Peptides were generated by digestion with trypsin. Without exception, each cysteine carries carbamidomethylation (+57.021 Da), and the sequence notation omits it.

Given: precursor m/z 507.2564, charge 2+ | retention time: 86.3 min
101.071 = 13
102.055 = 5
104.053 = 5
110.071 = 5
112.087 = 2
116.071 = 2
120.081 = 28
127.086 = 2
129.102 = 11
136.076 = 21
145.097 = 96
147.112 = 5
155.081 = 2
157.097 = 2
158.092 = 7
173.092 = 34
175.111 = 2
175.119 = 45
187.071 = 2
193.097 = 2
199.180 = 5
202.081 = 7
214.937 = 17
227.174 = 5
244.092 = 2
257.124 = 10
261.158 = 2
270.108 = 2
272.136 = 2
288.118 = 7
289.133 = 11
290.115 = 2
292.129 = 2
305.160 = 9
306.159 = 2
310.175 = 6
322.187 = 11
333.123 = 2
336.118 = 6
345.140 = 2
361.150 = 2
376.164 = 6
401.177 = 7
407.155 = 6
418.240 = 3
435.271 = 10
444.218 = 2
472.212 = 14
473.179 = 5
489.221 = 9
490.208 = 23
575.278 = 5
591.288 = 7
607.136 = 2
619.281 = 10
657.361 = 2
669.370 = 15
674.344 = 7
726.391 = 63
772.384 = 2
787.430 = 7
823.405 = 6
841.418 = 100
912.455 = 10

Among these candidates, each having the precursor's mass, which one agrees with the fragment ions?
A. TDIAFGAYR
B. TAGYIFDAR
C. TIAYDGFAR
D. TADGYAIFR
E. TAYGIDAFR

D = TADGYAIFR. Totals of matched b and y ions: 2 for A, 4 for B, 2 for C, 10 for D and 5 for E.

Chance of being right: 0.99
What each peak is: 175.119 (y1) | 322.187 (y2) | 435.271 (y3) | 669.370 (y5) | 726.391 (y6) | 841.418 (y7) | 912.455 (y8) | 173.092 (b2) | 288.118 (b3) | 345.140 (b4) | 158.092 (y1-NH3) | 305.160 (y2-NH3) | 418.240 (y3-NH3) | 823.405 (y7-H2O) | 155.081 (b2-H2O) | 270.108 (b3-H2O) | 145.097 (a2) | 187.071 (internal-AD) | 244.092 (internal-ADG) | 261.158 (internal-IF) | 292.129 (internal-GYA) | 336.118 (internal-DGY) | 407.155 (internal-ADGY) | 112.087 (imm R-NH3) | 120.081 (imm F) | 136.076 (imm Y)